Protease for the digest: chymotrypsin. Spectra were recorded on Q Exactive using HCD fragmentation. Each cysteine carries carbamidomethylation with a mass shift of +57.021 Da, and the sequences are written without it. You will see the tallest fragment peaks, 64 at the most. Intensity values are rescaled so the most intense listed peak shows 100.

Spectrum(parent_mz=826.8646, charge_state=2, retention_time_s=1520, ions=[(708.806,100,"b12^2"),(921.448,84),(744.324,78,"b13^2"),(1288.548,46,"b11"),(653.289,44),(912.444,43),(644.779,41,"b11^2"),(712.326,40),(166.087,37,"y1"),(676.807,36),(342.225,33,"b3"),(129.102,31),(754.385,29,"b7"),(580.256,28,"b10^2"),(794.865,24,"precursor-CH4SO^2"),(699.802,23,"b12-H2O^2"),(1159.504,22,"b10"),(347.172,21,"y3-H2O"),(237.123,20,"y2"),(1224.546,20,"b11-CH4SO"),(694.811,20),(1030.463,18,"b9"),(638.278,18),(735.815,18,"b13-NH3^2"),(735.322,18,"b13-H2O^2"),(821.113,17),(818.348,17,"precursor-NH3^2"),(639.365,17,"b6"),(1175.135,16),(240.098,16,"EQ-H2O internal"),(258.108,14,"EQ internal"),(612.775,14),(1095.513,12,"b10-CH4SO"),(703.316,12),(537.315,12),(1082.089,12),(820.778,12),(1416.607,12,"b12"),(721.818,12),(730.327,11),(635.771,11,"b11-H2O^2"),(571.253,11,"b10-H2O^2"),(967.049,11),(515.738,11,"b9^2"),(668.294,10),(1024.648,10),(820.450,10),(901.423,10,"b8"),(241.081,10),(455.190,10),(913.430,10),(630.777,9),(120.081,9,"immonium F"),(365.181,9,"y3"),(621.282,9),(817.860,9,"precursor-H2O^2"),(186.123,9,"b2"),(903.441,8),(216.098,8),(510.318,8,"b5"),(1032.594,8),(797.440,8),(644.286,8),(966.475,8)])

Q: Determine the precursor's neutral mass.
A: 1651.715 Da [(m/z − 1.00728) × 2].

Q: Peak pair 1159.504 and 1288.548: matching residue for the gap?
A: The spacing of 129.044 matches glutamate (E), whose residue mass is 129.043.

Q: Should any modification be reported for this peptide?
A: Yes - oxidation on M8.

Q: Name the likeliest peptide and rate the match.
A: {"GKRPAEDM(+15.99)EEEQAF": "99%"}

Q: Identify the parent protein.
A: Heterogeneous nuclear ribonucleoprotein K (HNRNPK, P61978), residues 20 to 33.

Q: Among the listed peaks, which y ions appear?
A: y1, y2 and y3.